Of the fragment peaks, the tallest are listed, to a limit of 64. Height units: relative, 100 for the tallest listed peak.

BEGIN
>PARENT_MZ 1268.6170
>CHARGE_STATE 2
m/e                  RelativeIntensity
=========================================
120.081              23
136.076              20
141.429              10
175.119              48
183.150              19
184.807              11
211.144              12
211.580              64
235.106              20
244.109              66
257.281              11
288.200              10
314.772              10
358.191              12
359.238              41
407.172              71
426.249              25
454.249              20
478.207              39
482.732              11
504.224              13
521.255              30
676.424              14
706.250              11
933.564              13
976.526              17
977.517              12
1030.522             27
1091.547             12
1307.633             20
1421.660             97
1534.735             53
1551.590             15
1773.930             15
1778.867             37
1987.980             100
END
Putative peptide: GWYAAPIGWIDSQDNGEFAVAIR
Confidence in the match: very high
PTMs: none
Bond coverage: 12 of 22
From protein: Isochorismate synthase MenF (menF, P23973)
Organism: Bacillus subtilis
Measured neutral mass: 2535.219 Da
Peaks accounted for: [(120.08, "immonium F"), (136.08, "immonium Y"), (175.12, "y1"), (183.15, "int PI-CO"), (211.14, "int PI"), (235.11, "int YA"), (244.11, "b2"), (288.20, "y2"), (359.24, "y3"), (407.17, "b3"), (478.21, "b4"), (676.42, "y6"), (976.53, "y9"), (1091.55, "y10"), (1421.66, "y13"), (1534.74, "y14"), (1987.98, "y18")]

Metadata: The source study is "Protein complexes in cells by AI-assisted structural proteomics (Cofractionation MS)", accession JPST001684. Organism of origin: Bacillus subtilis subsp. subtilis str. 168. Sample details: strain: 168. Proteins were cut into peptides with trypsin. Instrument used: Q Exactive.